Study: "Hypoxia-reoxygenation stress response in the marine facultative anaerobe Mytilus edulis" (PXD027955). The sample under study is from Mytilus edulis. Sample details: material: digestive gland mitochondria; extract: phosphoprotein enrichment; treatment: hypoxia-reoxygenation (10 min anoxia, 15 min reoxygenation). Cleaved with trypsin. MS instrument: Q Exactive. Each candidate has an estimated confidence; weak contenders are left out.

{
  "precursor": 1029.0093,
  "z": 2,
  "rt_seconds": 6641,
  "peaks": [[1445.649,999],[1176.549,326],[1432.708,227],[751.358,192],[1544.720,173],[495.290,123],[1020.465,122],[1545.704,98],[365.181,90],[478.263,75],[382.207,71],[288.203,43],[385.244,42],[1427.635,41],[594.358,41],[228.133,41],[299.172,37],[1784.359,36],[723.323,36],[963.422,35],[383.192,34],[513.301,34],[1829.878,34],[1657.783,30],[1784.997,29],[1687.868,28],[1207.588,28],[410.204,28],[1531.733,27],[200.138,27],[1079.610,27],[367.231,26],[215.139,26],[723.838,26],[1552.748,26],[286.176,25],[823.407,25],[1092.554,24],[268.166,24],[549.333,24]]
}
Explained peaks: 200.14 [a2+], 215.14 [int(TL)], 228.13 [b2+], 268.17 [int(ATL-H2O)], 286.18 [int(ATL)], 288.20 [y2+], 299.17 [b3+], 367.23 [int(LVPG)], 382.21 [b4-H2O+], 383.19 [b4-NH3+], 385.24 [int(VATL)], 495.29 [b5-H2O+], 513.30 [b5+], 594.36 [b6-H2O+], 723.32 [y14++], 751.36 [y6+], 963.42 [y8+], 1020.47 [y9+], 1176.55 [y11+], 1427.64 [y14-H2O+], 1445.65 [y14+], 1544.72 [y15+], 1657.78 [y16+], 1829.88 [y18+]
Peptide call: QVATLVPGDGVGPDMMNSLR - confident
Modified residues: none
Molecular formula: C86H145N25O29S2
Mass error: -2.0 ppm
Bond coverage: 10 of 19
Neutral mass: 2056.004 Da